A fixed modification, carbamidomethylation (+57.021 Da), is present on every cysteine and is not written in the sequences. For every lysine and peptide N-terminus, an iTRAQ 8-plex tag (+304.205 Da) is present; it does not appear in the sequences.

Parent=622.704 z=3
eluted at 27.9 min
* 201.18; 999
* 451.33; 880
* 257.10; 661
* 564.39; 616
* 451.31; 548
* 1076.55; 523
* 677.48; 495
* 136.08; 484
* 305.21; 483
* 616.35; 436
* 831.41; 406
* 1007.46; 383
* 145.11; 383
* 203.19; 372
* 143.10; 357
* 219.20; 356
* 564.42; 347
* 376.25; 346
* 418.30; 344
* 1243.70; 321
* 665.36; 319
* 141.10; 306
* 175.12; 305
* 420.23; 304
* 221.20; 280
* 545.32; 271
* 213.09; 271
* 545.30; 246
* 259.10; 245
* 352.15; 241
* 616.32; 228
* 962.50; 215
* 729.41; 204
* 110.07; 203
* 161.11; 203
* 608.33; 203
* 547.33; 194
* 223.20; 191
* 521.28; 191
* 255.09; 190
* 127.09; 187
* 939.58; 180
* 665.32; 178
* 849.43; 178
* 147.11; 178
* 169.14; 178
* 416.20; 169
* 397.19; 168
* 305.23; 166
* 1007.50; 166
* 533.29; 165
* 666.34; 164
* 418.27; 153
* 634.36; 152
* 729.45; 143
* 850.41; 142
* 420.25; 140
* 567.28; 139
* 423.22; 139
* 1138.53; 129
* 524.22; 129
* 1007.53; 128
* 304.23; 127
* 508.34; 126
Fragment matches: y1 at 451.31 | b2 at 521.28 | y2 at 564.39 | b3 at 608.33 | b4 at 665.32 | y3 at 677.48 | b6-H2O at 831.41 | b6 at 849.43 | b7 at 962.50 | b8 at 1076.55
Best match: DTSGPSLNILIK
Confidence in the match: 0.99
Modified residues: only the fixed ones | Formula: C69[13C]14H144N20[15N]2O25 | Explained intensity: 19% | Observed mass: 1865.090 Da | Stretches of unproven order: D1-T2, P5-S6

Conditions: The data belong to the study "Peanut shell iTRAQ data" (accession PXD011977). This sample is of Arachis hypogaea origin. Recorded for this sample: run type: fraction series; material: shell; extract: high-pH reversed-phase peptide fraction; itraq channels: mixed treatment conditions. Protein digestion was performed with trypsin. Analysis was carried out on TripleTOF 5600.